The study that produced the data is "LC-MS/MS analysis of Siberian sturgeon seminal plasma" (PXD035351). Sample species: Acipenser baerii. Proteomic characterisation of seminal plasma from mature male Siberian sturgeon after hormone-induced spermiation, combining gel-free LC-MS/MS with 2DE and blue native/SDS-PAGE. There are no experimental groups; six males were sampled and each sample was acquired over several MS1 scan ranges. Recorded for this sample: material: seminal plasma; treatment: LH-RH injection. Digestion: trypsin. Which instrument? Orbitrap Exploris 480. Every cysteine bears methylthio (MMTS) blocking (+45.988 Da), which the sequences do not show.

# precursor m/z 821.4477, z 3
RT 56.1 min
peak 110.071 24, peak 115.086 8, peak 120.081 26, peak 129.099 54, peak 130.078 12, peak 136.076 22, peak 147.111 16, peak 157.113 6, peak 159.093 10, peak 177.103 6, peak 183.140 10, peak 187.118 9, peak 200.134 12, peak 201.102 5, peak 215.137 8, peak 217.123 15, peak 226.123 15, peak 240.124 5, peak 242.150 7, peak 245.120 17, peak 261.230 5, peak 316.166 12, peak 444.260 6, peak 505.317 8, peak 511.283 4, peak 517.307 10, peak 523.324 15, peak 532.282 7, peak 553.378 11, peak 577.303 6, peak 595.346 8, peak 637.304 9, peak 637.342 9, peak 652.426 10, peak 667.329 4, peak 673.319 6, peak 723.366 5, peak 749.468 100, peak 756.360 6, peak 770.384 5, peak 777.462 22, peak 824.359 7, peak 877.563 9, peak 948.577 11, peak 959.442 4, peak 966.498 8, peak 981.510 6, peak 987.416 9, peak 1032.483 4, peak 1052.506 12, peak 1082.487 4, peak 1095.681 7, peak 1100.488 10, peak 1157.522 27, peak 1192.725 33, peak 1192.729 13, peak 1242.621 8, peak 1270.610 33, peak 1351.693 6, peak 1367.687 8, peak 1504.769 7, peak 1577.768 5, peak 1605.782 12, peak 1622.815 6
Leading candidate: GTDQVGHEYLGIPFAKPPLGPLR
Confidence in the match: 90%
Calculated mass: 2461.3118 Da | Error: +3.9 ppm | Intensity explained: 43% | Measured neutral mass: 2461.321 Da | Order taken from the database: G1-E8, F14-A15, P18-R23
Labelled peaks:
- 110.071: imm H
- 120.081: imm F
- 136.076: imm Y
- 316.166: internal PFA
- 444.260: internal PFAK
- 652.426: y(6)
- 749.468: y(7)
- 824.359: b(8)
- 877.563: y(8)
- 987.416: b(9)
- 1082.487: b(10)-H2O
- 1095.681: y(10)
- 1100.488: b(10)
- 1157.522: b(11)
- 1192.725: y(11)
- 1242.621: a(12)
- 1270.610: b(12)